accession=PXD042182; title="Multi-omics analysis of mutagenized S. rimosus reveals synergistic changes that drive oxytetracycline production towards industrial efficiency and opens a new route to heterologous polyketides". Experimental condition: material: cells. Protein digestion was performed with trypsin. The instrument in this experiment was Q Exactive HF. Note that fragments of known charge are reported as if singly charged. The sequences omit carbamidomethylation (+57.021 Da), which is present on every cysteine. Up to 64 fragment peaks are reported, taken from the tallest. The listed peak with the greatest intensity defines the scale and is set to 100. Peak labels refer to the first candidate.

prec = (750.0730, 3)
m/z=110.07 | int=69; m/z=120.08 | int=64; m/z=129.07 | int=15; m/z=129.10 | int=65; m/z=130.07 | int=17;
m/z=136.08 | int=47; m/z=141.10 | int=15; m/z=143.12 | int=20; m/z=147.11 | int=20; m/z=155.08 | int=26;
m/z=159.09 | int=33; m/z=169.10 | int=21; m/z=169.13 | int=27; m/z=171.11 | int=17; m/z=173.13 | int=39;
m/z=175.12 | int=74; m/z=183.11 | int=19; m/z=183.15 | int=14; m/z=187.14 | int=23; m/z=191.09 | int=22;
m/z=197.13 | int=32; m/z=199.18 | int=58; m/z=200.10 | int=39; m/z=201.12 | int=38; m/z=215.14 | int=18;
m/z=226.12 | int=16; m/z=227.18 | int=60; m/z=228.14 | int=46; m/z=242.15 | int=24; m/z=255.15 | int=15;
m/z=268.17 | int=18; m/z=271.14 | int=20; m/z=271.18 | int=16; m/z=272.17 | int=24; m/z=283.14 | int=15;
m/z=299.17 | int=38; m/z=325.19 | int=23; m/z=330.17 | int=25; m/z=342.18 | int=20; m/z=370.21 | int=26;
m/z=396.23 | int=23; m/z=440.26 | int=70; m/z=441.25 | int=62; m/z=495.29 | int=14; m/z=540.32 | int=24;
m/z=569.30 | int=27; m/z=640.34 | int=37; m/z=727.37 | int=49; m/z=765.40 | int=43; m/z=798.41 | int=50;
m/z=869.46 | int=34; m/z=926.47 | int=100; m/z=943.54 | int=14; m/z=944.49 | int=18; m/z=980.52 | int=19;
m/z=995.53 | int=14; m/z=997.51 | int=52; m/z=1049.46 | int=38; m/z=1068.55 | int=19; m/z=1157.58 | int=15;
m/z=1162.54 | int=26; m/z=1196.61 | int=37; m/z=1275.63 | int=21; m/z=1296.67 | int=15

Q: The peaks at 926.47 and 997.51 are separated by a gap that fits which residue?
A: Observed difference: 71.04. Matching residue: alanine (A). Residue mass: 71.04.

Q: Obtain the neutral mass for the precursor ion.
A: M = (m/z − 1.00728) × 3 = 2247.197 Da.

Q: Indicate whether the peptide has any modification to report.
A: No.

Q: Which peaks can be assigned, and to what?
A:
  175.12 y1+
  272.17 y2+
  440.26 y4+
  569.30 y5+
  640.34 y6+
  727.37 y7+
  798.41 y8+
  869.46 y9+
  926.47 y10+
  997.51 y11+
  1068.55 y12+
  1196.61 y14+
  129.07 b2+
  228.14 b3+
  299.17 b4+
  370.21 b5+
  441.25 b6+
  540.32 b7+
  255.15 y2-NH3+
  271.18 a4+
  200.10 int. GAA
  242.15 int. AVA
  271.14 int. GAAA

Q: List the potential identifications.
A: GAVAAAVGAATLVGAAAGAASAEPAPR, probability 99%

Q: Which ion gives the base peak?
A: The signal at m/z 926.47 corresponds to y10+, namely the last 10 residues (GAASAEPAPR), charge 1+.

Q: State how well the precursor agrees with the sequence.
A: The error is 0.0 ppm, given a calculated m/z of 750.0730.

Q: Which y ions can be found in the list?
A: y1, y2, y4, y5, y6, y7, y8, y9, y10, y11, y12 and y14.

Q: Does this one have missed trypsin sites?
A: There are none.